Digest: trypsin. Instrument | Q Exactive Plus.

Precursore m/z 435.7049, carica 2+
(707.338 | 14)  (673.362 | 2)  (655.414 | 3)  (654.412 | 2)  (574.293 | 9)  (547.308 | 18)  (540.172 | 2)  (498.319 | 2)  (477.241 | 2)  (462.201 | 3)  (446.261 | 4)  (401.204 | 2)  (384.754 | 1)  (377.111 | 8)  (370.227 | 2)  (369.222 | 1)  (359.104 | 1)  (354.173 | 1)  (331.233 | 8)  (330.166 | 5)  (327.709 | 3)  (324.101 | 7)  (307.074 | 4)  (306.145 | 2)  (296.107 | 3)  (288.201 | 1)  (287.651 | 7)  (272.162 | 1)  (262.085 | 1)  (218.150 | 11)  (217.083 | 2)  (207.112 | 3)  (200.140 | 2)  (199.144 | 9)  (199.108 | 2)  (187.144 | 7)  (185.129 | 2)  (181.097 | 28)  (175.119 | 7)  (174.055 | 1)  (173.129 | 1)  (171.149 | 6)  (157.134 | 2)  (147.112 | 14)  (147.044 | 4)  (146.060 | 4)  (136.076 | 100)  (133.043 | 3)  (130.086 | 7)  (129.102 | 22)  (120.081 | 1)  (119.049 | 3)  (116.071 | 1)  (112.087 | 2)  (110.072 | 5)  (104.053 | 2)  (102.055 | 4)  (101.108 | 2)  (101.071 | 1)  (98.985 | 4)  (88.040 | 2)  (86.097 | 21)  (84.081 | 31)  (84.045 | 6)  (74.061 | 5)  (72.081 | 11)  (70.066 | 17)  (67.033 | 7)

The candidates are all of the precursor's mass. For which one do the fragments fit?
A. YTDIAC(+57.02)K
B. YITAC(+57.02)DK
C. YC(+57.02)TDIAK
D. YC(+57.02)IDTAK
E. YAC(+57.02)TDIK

The answer is C.

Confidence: near certain, 99%
Peak annotations: y1+ (147.112), y2+ (218.150), y3+ (331.233), y4+ (446.261), y5+ (547.308), y6+ (707.338), y6++ (354.173), b2+ (324.101), b4+ (540.172), y1-H2O+ (129.102), y1-NH3+ (130.086), y2-H2O+ (200.140), a2+ (296.107), int(IA-CO) (157.134), int(IA) (185.129), int(TD) (217.083), int(C(+57.02)T) (262.085), int(TDI) (330.166), int(C(+57.02)TD-H2O) (359.104), int(C(+57.02)TD) (377.111), int(TDIA) (401.204), imm(T) (74.061), imm(K-NH3) (84.081), imm(L/I) (86.097), imm(D) (88.040), imm(K) (101.108), imm(C(cam)) (133.043), imm(Y) (136.076)